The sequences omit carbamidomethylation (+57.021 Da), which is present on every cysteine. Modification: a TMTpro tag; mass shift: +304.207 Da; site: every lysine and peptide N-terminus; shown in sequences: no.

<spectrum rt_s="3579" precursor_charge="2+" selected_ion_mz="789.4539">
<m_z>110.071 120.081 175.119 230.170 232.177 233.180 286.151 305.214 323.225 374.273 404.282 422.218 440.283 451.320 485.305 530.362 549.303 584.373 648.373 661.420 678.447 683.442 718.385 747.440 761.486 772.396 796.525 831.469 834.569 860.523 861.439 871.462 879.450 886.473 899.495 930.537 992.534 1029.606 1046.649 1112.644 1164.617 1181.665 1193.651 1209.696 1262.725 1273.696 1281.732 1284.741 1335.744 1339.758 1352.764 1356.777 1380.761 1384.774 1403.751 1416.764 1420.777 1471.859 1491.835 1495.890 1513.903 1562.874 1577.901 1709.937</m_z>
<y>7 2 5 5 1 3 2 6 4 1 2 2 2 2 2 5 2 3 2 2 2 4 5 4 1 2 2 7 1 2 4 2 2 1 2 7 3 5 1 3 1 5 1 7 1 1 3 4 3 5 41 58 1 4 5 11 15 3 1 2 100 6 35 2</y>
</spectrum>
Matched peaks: 175.119 = y1, 718.385 = y7, 831.469 = y8, 930.537 = y9, 1029.606 = y10, 549.303 = b2, 648.373 = b3, 747.440 = b4, 860.523 = b5, 286.151 = y2-NH3, 1112.644 = y11-CH4SO, 485.305 = b2-CH4SO, 584.373 = b3-CH4SO, 683.442 = b4-CH4SO, 796.525 = b5-CH4SO, 374.273 = a1, 1577.901 = prec, 305.214 = cleaved tag
Putative peptide: PM(ox)VVLGSSALQR
Confidence: more likely than not, 75%
Alternative assignments: nothing close

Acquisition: The sample was prepared from Rattus norvegicus. Recorded for this sample: material: hippocampus; time: aged (70 weeks old at start); tmt mix: ethanol gavage and water gavage rats; fraction: 11. enzyme=trypsin. Note that the instrument was Q Exactive HF.